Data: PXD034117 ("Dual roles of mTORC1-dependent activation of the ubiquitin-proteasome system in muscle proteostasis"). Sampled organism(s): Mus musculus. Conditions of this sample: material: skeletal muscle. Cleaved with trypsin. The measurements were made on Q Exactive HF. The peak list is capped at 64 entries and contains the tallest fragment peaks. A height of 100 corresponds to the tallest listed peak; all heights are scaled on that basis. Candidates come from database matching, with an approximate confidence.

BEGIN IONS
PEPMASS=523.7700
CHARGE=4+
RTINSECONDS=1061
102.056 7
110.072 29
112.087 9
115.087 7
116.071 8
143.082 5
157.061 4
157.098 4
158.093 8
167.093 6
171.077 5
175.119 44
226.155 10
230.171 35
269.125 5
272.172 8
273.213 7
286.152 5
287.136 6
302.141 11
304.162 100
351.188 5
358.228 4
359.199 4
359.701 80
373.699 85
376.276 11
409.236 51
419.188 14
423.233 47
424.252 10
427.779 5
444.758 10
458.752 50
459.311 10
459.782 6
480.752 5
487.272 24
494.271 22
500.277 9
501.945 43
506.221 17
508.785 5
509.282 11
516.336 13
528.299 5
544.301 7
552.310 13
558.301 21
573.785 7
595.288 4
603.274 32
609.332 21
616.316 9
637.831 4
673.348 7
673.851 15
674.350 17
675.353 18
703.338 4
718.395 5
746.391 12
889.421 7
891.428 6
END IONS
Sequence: (+229.16)-GHQGHVAAGAVSSTPSN(+0.98)ER
Match confidence: 0.90
PTMs: a TMT 6/10/11-plex tag on the N-terminus and deamidation on N17; Formula: C83[13C]4H139N28[15N]O31; Calculated mass: 2091.0296 Da; Cleavages seen: 13 of 18; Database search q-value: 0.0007; From protein: Synemin (Synm, Q70IV5); Observed mass: 2091.051 Da; Stretches of unproven order: G1-H2, G9-A10, V11-T14
Identified fragments: y2 at 304.162, b5++ at 373.699, b7++ at 458.752, b6++ at 423.233, y1 at 175.119, intact tag at 230.171, y5 at 603.274, imm H at 110.072, b8++ at 494.271, b10++ at 558.301, b4 at 609.332, y4 at 506.221, y3 at 419.188, b3 at 552.310, b5 at 746.391, y5++ at 302.141, b2 at 424.252, imm R-NH3 at 112.087, y1-NH3 at 158.093, imm E at 102.056, int. AA-CO at 115.087, y2-NH3 at 287.136, a5 at 718.395, int. AA at 143.082, y2-H2O at 286.152